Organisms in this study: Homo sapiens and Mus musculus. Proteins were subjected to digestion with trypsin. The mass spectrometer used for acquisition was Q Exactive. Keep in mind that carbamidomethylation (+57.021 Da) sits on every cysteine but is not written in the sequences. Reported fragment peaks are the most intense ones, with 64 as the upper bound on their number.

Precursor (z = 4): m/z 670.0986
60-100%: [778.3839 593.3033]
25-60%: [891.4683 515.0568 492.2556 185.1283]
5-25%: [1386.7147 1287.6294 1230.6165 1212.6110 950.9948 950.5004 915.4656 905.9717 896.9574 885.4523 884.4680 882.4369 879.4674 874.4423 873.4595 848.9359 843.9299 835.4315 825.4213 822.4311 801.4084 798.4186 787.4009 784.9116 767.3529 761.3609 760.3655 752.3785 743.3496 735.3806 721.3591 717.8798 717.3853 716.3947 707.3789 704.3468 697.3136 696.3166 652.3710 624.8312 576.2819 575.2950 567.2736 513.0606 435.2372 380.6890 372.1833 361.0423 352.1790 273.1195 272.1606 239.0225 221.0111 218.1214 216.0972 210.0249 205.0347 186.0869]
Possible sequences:
- ALSQ[Deamidated]GVESVKKEIDDSVLGQTGPYR (0.40)
- ALSQGVESVKKEIDDSVLGQTGPYR as its M+1 isotope (0.35)
Fragment assignments under the best match:
| m/z | ion |
|---|---|
| 185.1283 | b2 |
| 186.0869 | internal GQ |
| 218.1214 | y3 2+ |
| 272.1606 | b3 |
| 352.1790 | y6-H2O 2+ |
| 380.6890 | y7-H2O 2+ |
| 435.2372 | y3 |
| 492.2556 | y4 |
| 575.2950 | y5-H2O |
| 576.2819 | y5-NH3 |
| 593.3033 | y5 |
| 721.3591 | y6 |
| 761.3609 | y7-NH3 |
| 778.3839 | y7 |
| 873.4595 | y8-H2O |
| 874.4423 | y8-NH3 |
| 891.4683 | y8 |
| 950.5004 | b18 2+ |
| 950.9948 | b18 2+ isotope |